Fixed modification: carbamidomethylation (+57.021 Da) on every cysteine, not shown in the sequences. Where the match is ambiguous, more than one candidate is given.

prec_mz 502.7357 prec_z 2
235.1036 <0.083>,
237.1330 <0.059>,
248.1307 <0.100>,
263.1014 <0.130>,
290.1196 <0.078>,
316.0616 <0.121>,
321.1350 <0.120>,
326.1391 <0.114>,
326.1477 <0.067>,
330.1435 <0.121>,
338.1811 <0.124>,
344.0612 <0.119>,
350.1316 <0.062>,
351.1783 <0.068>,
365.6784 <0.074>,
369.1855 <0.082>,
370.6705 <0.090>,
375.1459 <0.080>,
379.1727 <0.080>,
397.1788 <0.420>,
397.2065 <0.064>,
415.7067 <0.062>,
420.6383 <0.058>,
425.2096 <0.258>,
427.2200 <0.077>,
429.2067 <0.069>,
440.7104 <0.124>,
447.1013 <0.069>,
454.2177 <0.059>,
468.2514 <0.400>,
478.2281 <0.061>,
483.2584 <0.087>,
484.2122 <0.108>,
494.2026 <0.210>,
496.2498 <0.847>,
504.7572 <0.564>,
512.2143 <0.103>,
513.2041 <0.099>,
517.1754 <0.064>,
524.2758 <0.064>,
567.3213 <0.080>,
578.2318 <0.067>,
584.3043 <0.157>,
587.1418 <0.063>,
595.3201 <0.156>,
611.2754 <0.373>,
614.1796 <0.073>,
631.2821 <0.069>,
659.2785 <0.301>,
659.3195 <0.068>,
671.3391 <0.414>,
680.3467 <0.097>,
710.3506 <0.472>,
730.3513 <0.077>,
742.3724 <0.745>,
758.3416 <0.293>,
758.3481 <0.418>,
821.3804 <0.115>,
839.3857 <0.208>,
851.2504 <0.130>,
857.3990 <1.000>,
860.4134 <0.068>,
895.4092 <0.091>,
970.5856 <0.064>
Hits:
  FDASTHVVE | 99%
Molecular formula: C44H65N11O16; Theoretical neutral mass: 1003.4611 Da; Bond coverage: 7 of 8; Measured neutral mass: 1003.457 Da; Termini: one end was not made by the enzyme; Residues whose order the peaks leave open: F1-D2
Annotation:
742.3724 y7
758.3481 b7
671.3391 y6
659.2785 b6
839.3857 y8-H2O
584.3043 y5
263.1014 b2
338.1811 THV internal
330.1435 b6²⁺
321.1350 b6-H2O²⁺
370.6705 b7-H2O²⁺
483.2584 y4
235.1036 a2
730.3513 a7
429.2067 b8²⁺
631.2821 a6
326.1477 STH internal

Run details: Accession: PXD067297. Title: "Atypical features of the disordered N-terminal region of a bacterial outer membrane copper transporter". organism=Caulobacter vibrioides NA1000. Conditions of this sample: strain: NA1000; medium: PYE. Protein digestion was performed with trypsin. Run on timsTOF Pro.